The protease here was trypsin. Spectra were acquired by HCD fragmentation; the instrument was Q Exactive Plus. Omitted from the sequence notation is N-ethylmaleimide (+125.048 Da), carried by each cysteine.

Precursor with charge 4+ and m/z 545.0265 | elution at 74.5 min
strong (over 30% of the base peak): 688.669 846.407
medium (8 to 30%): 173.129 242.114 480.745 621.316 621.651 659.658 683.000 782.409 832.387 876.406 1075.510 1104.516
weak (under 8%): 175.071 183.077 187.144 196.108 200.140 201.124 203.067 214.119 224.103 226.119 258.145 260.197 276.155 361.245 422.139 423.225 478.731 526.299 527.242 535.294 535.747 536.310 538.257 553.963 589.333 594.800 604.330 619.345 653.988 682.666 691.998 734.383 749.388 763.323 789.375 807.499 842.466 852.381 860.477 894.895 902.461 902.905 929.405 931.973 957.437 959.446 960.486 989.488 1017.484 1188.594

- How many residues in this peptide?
  18 residues.

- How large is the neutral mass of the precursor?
  2176.077 Da, obtained as 4 × (m/z − 1.00728).

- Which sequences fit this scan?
  ISDSDRTTILDKCNETIK
Chance of being right: 99%
Other possibilities: -

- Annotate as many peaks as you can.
  - y2, 260.197
- y3, 361.245
- y5, 604.330
- y6, 832.387
- y7, 960.486
- y7(2+), 480.745
- y8, 1075.510
- y8(2+), 538.257
- y9, 1188.594
- y9(2+), 594.800
- y13(3+), 553.963
- y15(3+), 621.316
- y16(3+), 659.658
- y17(3+), 688.669
- b2, 201.124
- b8, 876.406
- b9, 989.488
- b16(2+), 959.446
- a2, 173.129
- int(SD-CO), 175.071
- int(SD), 203.067
- y15(3+)+i, 621.651

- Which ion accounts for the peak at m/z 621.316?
  The ion y15(3+) accounts for m/z 621.316: the last 15 residues (SDRTTILDKCNETIK), charge 3+.

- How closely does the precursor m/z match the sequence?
  With a calculated m/z of 545.0243, the error comes to +4.0 ppm.

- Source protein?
  Heat shock 70 kDa protein cognate 4 (Hsc70-4, P11147), residues 562 to 579.

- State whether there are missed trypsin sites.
  2 altogether: after R6 and K12.